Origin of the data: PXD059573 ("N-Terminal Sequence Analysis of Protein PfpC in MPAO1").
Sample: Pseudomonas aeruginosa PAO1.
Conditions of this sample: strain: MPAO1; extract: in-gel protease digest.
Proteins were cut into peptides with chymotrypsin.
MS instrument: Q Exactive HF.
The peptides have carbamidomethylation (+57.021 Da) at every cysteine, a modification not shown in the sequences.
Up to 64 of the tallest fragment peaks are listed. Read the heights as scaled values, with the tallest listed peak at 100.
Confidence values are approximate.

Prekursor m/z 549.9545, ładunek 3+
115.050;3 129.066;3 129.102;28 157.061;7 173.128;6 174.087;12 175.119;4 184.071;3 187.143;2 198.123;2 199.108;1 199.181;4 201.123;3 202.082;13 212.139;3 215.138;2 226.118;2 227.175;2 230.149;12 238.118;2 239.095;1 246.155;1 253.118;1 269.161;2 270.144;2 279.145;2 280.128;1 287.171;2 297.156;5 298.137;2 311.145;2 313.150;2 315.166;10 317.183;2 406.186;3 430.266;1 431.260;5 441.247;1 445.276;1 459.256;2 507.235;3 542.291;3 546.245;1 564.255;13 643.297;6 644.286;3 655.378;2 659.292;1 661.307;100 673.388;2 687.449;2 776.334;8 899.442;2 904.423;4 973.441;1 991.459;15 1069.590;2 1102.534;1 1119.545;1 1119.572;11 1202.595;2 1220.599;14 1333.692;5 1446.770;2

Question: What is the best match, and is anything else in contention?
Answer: NSLITKSKDPGTCAR
Probability correct: 0.99
Next best: -

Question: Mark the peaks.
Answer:
173.128,int SL-28
174.087,a2
175.119,y1
184.071,b2-18
187.143,int IT-28
199.181,int LI-28
201.123,int SL
202.082,b2
212.139,int TK-18
215.138,int IT
227.175,int LI
230.149,int TK
246.155,y2
287.171,a3
297.156,b3-18
298.137,b3-17
315.166,b3
317.183,int TKS
406.186,y3
430.266,int ITKS
445.276,int TKSK
459.256,int KSKD
507.235,y4
546.245,y5-18
564.255,y5
643.297,y6-18
644.286,y6-17
661.307,y6
776.334,y7
904.423,y8
973.441,y9-18
991.459,y9
1102.534,y10-17
1119.545,y10
1202.595,y11-18
1220.599,y11
1333.692,y12
1446.770,y13

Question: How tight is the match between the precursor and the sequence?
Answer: Theoretical m/z = 549.9543, thus error = +0.4 ppm.

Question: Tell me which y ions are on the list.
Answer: y1, y2, y3, y4, y5, y6, y7, y8, y9, y10, y11, y12 and y13.